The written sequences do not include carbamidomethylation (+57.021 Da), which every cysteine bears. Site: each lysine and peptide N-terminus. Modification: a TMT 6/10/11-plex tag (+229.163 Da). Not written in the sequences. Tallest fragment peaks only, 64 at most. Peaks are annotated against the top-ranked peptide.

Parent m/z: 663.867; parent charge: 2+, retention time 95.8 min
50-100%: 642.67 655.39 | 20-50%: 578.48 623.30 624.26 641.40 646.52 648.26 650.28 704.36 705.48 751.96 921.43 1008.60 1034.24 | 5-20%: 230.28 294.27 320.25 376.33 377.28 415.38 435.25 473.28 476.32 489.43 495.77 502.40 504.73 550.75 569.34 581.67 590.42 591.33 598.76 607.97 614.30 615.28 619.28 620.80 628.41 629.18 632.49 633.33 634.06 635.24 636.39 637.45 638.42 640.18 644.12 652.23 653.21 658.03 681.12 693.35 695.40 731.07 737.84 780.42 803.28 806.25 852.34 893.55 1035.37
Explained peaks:
623.30 → y5
476.32 → b2 +FV
704.36 → b4 +ID
Putative IDs:
#1 FVIDVGYER | 0.90
Chemical formula: C59[13C]4H96N13[15N]O17; Matched intensity: 7%; Cleavages seen: 2 of 8; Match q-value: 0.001

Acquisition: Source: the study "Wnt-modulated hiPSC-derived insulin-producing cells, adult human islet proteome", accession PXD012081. Sampled organism(s): Homo sapiens. Peptides were generated by digestion with trypsin. Fragmentation: CID; instrument: Orbitrap Fusion. The fragment scans are low resolution (about ±0.5 m/z).